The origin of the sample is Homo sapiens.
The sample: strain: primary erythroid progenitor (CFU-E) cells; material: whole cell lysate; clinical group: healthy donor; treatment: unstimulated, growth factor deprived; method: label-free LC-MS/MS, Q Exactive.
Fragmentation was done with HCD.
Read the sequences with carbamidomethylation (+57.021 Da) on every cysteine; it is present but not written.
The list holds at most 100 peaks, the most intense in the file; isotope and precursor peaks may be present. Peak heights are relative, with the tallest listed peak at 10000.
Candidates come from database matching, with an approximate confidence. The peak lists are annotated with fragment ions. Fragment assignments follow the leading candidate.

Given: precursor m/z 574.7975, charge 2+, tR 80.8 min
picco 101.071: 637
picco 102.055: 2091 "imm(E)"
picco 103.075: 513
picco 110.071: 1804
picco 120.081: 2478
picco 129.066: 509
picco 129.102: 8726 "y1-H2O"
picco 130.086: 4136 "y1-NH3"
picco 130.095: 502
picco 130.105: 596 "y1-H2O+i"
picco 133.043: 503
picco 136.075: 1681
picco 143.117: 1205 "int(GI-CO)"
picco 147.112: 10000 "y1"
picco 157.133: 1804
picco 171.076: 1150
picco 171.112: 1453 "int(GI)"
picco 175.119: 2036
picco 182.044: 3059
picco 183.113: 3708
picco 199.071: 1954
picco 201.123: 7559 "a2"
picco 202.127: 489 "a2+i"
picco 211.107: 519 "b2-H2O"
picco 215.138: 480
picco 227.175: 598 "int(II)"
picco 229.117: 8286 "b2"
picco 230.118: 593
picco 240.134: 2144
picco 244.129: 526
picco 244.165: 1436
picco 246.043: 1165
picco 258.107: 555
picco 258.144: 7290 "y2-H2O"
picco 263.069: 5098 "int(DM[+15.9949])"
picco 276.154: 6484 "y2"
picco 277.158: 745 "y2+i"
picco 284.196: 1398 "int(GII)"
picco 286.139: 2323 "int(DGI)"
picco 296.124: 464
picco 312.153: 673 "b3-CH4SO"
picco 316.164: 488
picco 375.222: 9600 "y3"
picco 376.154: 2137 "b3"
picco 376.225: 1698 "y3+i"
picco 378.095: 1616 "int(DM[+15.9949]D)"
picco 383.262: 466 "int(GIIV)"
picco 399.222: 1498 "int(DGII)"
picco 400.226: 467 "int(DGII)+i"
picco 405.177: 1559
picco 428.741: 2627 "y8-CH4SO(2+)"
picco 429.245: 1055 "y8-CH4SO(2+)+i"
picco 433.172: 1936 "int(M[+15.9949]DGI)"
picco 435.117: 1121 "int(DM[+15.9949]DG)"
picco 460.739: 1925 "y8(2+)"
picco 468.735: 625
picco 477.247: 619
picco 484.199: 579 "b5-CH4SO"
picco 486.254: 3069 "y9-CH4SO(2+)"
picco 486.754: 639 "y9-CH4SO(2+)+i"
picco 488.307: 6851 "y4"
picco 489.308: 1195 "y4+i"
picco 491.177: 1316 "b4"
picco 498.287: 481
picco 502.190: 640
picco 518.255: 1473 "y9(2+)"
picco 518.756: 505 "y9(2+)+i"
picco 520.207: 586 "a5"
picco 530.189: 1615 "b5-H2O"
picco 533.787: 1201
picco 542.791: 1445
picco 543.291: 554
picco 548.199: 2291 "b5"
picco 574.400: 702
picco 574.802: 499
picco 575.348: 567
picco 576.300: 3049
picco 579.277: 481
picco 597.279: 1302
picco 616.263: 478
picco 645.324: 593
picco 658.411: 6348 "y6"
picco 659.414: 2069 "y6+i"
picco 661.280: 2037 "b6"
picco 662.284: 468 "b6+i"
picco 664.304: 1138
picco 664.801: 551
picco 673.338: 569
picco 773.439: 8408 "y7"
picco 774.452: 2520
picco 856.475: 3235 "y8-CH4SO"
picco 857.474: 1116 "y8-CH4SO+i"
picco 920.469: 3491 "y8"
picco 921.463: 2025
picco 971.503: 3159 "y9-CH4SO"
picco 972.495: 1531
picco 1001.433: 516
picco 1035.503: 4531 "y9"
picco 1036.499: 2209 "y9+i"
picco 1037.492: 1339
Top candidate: LDM[+15.9949]DGIIVEK
Match confidence: secure
Modifications: oxidation on M3; Calculated mass: 1147.5795 Da; Mass error: +0.8 ppm; Intensity explained: 73%; Bonds covered: 9 of 9; Species: Homo sapiens; Stretches of unproven order: none